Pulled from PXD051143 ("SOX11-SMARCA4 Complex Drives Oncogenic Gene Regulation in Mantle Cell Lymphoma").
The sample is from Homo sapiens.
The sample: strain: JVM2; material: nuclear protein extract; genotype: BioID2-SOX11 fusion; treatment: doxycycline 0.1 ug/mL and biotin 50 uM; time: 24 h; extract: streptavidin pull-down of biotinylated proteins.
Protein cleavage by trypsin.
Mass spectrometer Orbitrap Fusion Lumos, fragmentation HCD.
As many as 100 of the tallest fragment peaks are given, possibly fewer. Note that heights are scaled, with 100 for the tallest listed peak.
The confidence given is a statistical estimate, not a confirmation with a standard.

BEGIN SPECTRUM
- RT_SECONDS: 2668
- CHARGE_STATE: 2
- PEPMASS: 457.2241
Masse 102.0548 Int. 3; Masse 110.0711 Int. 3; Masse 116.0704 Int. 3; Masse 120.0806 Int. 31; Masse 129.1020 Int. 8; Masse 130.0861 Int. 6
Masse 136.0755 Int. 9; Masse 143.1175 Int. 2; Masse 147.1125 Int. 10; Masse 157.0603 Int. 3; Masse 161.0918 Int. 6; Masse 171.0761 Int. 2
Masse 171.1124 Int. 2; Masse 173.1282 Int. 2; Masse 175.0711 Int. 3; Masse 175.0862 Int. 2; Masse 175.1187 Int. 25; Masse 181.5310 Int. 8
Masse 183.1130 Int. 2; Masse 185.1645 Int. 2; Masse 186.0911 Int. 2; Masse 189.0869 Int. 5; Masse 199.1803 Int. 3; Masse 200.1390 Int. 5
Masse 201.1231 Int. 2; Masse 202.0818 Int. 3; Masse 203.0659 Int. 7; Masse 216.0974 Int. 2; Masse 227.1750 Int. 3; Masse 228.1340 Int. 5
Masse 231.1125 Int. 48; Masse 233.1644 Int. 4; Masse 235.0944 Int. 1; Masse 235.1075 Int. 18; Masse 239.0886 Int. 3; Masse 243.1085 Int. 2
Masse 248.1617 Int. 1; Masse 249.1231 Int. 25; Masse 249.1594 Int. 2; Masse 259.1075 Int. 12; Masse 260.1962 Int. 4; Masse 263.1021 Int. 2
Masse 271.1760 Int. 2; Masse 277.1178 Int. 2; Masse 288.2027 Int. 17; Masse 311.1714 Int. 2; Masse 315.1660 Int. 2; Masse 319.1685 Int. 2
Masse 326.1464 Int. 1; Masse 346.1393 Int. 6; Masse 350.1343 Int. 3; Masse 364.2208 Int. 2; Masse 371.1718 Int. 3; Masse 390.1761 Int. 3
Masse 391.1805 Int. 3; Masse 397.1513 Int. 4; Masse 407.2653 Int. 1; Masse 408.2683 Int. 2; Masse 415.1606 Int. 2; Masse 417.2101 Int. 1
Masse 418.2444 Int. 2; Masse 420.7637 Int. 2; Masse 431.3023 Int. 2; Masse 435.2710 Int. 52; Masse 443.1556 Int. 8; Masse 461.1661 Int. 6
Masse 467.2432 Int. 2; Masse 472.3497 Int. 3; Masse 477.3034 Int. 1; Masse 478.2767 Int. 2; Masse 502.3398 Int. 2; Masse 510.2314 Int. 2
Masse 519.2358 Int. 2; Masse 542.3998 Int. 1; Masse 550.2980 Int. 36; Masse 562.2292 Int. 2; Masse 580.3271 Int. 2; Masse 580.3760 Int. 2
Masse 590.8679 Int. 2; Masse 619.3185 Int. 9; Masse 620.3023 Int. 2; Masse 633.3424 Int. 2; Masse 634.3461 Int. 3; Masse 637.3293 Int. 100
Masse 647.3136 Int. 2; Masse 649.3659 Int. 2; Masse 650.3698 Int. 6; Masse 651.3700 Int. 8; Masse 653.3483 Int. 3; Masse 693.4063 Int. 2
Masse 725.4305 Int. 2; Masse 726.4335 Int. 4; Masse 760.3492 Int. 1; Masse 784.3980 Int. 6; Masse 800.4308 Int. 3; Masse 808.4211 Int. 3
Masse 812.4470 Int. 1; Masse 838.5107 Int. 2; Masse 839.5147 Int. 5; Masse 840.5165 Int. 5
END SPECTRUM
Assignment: EFSDFIR 0.99
Chemical formula: C42H60N10O13
Calculated mass: 912.4341 Da
Mass error: -0.5 ppm
Backbone bonds with an ion: 6 of 6
From protein: Structural maintenance of chromosomes flexible hinge domain-containing protein 1 (SMCHD1, A6NHR9)
Residues the ladder does not order: none
Peak identities: 102.0548 -> a1, 120.0806 -> Imm-F, 175.0711 -> internal SD-CO, 175.1187 -> y1, 203.0659 -> internal SD, 235.1075 -> internal FS, 249.1231 -> a2, 259.1075 -> b2-H2O, 263.1021 -> internal DF, 271.1760 -> y2-NH3, 277.1178 -> b2, 288.2027 -> y2, 319.1685 -> y5 2+, 346.1393 -> b3-H2O, 350.1343 -> internal FSD, 418.2444 -> y3-NH3, 435.2710 -> y3, 461.1661 -> b4-H2O, 550.2980 -> y4, 619.3185 -> y5-H2O, 620.3023 -> y5-NH3, 637.3293 -> y5, 784.3980 -> y6